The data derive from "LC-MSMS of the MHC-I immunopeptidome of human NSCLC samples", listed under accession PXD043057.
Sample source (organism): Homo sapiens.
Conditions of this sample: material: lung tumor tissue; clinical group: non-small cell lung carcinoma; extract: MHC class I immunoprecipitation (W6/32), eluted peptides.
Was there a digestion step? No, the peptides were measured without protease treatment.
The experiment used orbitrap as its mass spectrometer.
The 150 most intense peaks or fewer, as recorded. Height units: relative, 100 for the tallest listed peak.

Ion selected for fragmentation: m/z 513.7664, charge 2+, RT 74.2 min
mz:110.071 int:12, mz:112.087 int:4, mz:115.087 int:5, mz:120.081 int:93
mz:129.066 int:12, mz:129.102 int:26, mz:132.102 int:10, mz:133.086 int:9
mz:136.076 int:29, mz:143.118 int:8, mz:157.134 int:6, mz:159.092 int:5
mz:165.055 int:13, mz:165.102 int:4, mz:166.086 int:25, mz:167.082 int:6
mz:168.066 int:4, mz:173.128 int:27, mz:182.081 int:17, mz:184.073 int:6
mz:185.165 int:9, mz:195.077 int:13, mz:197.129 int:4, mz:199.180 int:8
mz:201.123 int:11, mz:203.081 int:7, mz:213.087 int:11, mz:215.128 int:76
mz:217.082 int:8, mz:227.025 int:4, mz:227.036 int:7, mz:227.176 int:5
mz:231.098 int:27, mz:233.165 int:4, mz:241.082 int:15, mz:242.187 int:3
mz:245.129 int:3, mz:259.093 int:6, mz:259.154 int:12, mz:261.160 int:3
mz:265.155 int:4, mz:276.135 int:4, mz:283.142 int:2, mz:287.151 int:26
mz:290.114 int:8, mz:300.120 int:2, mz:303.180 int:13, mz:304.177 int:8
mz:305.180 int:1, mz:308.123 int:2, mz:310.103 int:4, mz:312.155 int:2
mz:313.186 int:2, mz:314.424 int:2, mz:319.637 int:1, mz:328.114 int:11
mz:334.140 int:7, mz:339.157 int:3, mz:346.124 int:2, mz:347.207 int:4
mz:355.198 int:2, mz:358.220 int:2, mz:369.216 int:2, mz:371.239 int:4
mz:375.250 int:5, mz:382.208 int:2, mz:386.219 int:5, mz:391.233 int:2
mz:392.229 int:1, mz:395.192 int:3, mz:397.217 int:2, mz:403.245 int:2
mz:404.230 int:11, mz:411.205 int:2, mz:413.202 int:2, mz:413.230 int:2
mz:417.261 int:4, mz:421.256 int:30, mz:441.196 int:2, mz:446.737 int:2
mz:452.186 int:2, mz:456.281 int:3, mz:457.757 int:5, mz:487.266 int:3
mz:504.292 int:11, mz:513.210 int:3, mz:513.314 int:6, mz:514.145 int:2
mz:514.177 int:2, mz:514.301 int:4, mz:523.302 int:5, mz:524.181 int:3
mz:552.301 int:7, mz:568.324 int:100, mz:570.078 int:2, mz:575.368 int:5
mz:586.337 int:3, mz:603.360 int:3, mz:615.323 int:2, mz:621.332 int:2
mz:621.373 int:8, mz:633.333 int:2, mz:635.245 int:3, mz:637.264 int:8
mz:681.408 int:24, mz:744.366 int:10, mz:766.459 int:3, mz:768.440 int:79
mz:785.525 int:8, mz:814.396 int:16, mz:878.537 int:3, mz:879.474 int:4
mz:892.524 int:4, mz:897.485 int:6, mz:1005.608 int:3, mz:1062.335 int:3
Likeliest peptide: EESLFRVF (99%)
Modified residues: none | Molecular formula: C48H71N11O14 | Precursor error: +0.0 ppm | Cleavages seen: 7 of 7 | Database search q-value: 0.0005 | Species: Homo sapiens | Neutral mass: 1025.518 Da | Order not fixed by the main ion series: none
Peak annotations:
y(1)+	166.086
y(2)+	265.155
y(3)+	421.256
y(4)+	568.324
y(5)+	681.408
y(6)+	768.440
y(7)+	897.485
b(2)+	259.093
b(3)+	346.124
y(3)-H2O+	403.245
y(3)-NH3+	404.230
y(7)-H2O+	879.474
b(2)-H2O+	241.082
b(3)-H2O+	328.114
b(4)-H2O+	441.196
b(6)-H2O+	744.366
a(2)+	231.098
int. SL-CO	173.128
int. SL	201.123
int. ES	217.082
int. LF-CO	233.165
int. LF	261.160
int. FR	304.177
int. LFR	417.261
int. SLFR	504.292
imm. R-NH3	112.087
imm. F	120.081
int. FR M+1	305.180